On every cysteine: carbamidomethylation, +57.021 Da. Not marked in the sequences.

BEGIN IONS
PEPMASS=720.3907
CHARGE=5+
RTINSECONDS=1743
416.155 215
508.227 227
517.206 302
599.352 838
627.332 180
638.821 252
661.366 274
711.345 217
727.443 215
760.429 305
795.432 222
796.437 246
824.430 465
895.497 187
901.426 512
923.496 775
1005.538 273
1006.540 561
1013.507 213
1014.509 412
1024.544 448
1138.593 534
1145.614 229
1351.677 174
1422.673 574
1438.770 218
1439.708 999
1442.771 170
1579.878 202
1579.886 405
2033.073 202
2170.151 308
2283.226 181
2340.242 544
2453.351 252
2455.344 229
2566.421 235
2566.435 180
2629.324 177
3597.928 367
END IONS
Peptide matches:
* AQGHNPNLSLLLGIHSTQHPGTQLDLQKPDVIR (confidence 90%)
Chemical formula: C157H257N49O48
Error: -0.1 ppm
Bonds covered: 10 of 32
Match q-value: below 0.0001
Annotated peaks:
ion	m/z
b5	508.227
y5	599.352
y6	727.443
b9-18	901.426
b10-18	1014.509
b11	1145.614
y14	1579.878
y18	2033.073
y19	2170.151
y20	2283.226
y21	2340.242
y22	2453.351
y23	2566.421
prec	3597.928

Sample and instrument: Source organism: Mus musculus. The sample: material: bone marrow myeloma cells; treatment: immunoprecipitation with anti-YBX1 antibody; extract: YBX1 immunoprecipitate, in-gel trypsin digest. The protease used was trypsin. Note that the data were acquired on Q Exactive HF with CID fragmentation.